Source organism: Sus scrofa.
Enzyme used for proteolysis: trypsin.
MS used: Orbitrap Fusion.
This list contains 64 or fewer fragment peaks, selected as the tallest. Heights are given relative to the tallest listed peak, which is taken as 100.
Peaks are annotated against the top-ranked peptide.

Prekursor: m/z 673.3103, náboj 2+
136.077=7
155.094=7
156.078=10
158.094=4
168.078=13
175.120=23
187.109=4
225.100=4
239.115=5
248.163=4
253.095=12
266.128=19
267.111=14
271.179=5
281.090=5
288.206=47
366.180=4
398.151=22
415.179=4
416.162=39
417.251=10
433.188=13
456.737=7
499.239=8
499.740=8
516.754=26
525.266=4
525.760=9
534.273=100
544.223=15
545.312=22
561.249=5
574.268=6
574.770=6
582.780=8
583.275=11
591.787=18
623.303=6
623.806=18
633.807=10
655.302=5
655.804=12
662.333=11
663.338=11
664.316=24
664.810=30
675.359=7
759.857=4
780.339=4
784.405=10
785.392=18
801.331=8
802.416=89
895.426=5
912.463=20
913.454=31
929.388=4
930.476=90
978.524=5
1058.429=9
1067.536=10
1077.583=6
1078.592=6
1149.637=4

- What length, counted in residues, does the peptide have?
  It has 10 residues.

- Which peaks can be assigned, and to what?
  imm(Y) 136.077, y1-NH3 158.094, y1 175.120, internal DH-CO 225.100, internal DH 253.095, internal HQ 266.128, y2-NH3 271.179, y2 288.206, b3-H2O 398.151, b3 416.162, y3 417.251, y7-H2O²⁺ 456.737, y8-H2O²⁺ 525.266, y8-NH3²⁺ 525.760, y8²⁺ 534.273, b4 544.223, y4 545.312, y9-H2O²⁺ 582.780, y9-NH3²⁺ 583.275, y9²⁺ 591.787, prec-H2O²⁺ 664.316, prec-NH3²⁺ 664.810, y6-H2O 784.405, y6-NH3 785.392, b6 801.331, y6 802.416, y7-H2O 912.463, y7-NH3 913.454, b7 929.388, y7 930.476, b8 1058.429, y8 1067.536

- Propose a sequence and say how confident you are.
  YDHQQEQELR
Est. probability: 99%
Also possible: none

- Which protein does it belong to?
  Calponin-1 (CNN1, Q08092), residues 26 to 35 (not unique: other genes encoding it, 3).

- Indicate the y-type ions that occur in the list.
  y1, y2, y3, y4, y6, y7, y8 and y9.